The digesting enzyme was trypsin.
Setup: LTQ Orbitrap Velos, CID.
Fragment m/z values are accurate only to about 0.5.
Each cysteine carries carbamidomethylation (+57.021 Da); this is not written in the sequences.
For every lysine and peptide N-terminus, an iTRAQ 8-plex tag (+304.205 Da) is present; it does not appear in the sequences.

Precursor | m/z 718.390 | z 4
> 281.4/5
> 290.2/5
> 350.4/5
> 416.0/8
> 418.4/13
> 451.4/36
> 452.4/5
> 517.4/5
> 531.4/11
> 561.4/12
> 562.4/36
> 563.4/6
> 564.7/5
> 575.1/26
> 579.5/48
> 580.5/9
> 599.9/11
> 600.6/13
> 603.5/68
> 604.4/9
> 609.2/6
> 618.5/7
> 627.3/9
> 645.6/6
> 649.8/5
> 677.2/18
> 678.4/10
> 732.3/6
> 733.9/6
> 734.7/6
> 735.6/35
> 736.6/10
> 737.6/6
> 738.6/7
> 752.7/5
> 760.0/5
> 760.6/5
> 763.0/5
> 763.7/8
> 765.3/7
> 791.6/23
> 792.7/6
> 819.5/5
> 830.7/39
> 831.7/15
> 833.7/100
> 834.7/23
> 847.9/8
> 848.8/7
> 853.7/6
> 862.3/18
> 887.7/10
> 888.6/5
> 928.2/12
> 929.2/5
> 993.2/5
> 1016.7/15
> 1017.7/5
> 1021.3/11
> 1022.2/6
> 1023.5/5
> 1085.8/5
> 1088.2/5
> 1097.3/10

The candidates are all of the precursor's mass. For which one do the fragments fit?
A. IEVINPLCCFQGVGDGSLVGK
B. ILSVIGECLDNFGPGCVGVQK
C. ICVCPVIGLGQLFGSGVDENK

Pick B, ILSVIGECLDNFGPGCVGVQK. Matched b and y ions per candidate: 3 for A, 20 for B and 6 for C.

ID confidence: 99%
Marked peaks:
- 451.4: y1
- 579.5: y2
- 735.6: y4
- 575.1: y8^2
- 603.5: y9^2
- 677.2: y10^2
- 733.9: y11^2
- 791.6: y12^2
- 847.9: y13^2
- 928.2: y14^2
- 1021.3: y16^2
- 418.4: b1
- 531.4: b2
- 618.5: b3
- 830.7: b5
- 416.0: b5^2
- 887.7: b6
- 1016.7: b7
- 760.0: b11^2
- 833.7: b12^2
- 862.3: b13^2
- 1097.3: b18^2
- 561.4: y2-18
- 562.4: y2-17
- 1088.2: b18-18^2
- 452.4: y1 M+1
- 563.4: y2-17 M+1
- 580.5: y2 M+1
- 736.6: y4 M+1
- 831.7: b5 M+1
- 888.6: b6 M+1
- 1017.7: b7 M+1